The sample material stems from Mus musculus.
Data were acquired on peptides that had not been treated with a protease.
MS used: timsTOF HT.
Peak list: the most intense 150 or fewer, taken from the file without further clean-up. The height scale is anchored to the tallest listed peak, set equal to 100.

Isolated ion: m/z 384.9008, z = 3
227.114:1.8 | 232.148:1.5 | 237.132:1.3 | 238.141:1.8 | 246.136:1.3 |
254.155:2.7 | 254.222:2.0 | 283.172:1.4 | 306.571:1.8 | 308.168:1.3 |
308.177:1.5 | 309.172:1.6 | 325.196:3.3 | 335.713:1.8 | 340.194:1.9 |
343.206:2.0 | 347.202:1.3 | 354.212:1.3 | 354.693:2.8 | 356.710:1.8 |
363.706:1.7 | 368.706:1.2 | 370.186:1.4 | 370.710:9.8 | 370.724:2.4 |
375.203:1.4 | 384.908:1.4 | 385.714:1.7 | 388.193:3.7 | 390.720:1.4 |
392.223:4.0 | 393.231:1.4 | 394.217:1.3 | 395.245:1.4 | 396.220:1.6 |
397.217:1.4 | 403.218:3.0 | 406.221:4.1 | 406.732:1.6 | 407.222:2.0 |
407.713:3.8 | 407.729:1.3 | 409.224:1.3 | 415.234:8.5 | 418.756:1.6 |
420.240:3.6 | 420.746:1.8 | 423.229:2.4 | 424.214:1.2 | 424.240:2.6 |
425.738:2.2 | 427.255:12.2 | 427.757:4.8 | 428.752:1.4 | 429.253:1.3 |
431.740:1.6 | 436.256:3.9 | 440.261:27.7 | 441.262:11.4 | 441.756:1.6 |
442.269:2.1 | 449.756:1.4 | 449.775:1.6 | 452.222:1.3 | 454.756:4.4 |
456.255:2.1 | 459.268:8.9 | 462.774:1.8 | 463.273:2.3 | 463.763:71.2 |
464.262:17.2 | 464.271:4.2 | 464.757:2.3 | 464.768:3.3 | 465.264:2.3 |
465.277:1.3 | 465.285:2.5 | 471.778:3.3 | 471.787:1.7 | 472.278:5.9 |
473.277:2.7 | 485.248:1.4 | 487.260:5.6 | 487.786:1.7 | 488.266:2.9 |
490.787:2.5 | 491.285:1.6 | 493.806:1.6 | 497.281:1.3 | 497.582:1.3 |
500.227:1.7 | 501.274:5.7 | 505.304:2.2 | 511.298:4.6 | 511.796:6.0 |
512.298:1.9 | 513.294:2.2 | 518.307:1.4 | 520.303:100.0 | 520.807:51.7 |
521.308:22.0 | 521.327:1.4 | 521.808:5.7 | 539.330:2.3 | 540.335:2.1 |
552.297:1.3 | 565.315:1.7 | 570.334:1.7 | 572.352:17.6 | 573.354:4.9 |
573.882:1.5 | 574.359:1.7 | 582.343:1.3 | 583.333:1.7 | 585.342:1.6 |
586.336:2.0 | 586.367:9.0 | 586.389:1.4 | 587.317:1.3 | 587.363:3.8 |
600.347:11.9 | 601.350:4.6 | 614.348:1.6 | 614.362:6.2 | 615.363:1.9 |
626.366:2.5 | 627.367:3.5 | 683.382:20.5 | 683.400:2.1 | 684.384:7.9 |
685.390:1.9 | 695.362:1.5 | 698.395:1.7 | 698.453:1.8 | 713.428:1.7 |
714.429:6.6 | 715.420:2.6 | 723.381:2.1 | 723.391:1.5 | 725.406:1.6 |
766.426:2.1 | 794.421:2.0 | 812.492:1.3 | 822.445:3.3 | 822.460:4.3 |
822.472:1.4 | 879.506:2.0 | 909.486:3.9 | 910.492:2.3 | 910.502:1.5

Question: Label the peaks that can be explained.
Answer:
325.196 → y3-18
343.206 → y3
347.202 → y10(3+)
388.193 → internal SRGS
420.240 → y8(2+)
420.746 → y8(2+) 13C
423.229 → y4-17
440.261 → y4
441.262 → y4 13C
442.269 → y4 13C2
454.756 → y9-18(2+)
463.763 → y9(2+)
464.262 → y9(2+) 13C
464.768 → y9(2+) 13C2
511.298 → y10-18(2+)
511.796 → y10-17(2+)
512.298 → y10-17(2+) 13C
520.303 → y10(2+)
520.807 → y10(2+) 13C
521.308 → y10(2+) 13C2
521.808 → y10(2+) 13C3
539.330 → y5
586.367 → a6
614.362 → b6
615.363 → b6 13C
626.366 → y6
683.382 → y7
684.384 → y7 13C
685.390 → y7 13C2
713.428 → b7
822.460 → y8-17
909.486 → y9-17
910.492 → y9-17 13C

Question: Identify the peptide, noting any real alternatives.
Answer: LLSRGSVPRAP - very high, 99%